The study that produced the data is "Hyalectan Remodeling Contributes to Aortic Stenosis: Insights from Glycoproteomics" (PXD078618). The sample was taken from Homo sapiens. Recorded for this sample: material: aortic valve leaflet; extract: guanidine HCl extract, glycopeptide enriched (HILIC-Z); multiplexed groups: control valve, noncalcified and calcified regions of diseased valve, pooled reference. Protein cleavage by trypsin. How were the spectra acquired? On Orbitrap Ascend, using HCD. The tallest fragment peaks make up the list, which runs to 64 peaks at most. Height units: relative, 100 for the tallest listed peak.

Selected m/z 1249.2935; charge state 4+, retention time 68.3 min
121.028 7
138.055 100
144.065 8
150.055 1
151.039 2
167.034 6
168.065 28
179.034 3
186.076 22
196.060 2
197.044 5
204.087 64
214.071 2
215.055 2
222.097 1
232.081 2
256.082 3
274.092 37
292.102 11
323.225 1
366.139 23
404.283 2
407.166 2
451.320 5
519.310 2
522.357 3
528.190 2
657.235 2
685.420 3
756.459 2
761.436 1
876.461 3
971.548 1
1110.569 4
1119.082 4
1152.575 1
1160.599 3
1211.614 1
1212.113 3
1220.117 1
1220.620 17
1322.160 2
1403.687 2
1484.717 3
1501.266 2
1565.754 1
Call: (tmtpro)-VDLEDFENNTAYAK(tmtpro) carrying about 2757 Da of N-glycan of unsettled composition
Match confidence: good
Precursor neutral mass: 4993.145 Da
Interpreted peaks: HexNAc fragment oxonium (138.055) | HexNAc oxonium (204.087) | NeuAc-H2O oxonium (274.092) | HexNAc-2H2O oxonium (168.065) | HexHexNAc oxonium (366.139) | HexNAc-H2O oxonium (186.076) | Y1^2+ (1220.620) | NeuAc oxonium (292.102) | HexNAc fragment oxonium (144.065) | y1 (451.320) | Y0^2+ (1119.082) | y3 (685.420) | y2 (522.357) | b5 (876.461) | b2 (519.310) | Y2^2+ (1322.160) | b1 (404.283) | HexHexNAcNeuAc oxonium (657.235) | y4 (756.459) | Hex2HexNAc oxonium (528.190) | b7 (1152.575) | y6 (971.548) | b4 (761.436)